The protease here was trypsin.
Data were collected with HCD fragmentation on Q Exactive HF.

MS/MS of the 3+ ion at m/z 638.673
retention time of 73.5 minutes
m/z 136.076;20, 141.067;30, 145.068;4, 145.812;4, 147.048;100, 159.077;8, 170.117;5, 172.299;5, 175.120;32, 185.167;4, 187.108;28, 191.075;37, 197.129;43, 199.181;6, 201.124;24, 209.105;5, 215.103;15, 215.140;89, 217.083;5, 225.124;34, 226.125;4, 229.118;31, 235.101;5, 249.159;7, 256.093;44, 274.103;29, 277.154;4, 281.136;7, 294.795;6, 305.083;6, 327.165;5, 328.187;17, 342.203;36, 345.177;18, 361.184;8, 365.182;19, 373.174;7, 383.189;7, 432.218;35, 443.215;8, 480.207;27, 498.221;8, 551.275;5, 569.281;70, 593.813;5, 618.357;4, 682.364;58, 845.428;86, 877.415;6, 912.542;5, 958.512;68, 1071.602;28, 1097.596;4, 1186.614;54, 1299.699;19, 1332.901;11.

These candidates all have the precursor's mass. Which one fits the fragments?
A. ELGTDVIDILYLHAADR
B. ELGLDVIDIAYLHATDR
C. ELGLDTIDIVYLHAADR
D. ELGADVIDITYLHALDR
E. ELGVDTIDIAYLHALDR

Option A. Tally of matched b and y ions: 11 for A, 1 for B, 6 for C, 1 for D and 6 for E.

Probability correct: 0.99
Labelled peaks:
136.076	immonium Y
141.067	internal GT-H2O
159.077	internal GT
175.120	y1
187.108	internal DV-CO
201.124	internal ID-CO
209.105	internal HA
215.103	internal DV
215.140	a2
217.083	internal TD
225.124	b2-H2O
226.125	b2-H2O 13C
229.118	internal ID
249.159	internal LY-CO
256.093	internal GTD-H2O
274.103	internal GTD
277.154	internal LY
328.187	internal DVI
342.203	internal IDI
361.184	y3
373.174	internal GTDV
383.189	b4-H2O
432.218	y4
443.215	internal DVID
498.221	b5-H2O
551.275	y5-H2O
569.281	y5
593.813	y10(2+)
682.364	y6
845.428	y7
958.512	y8
1071.602	y9
1186.614	y10
1299.699	y11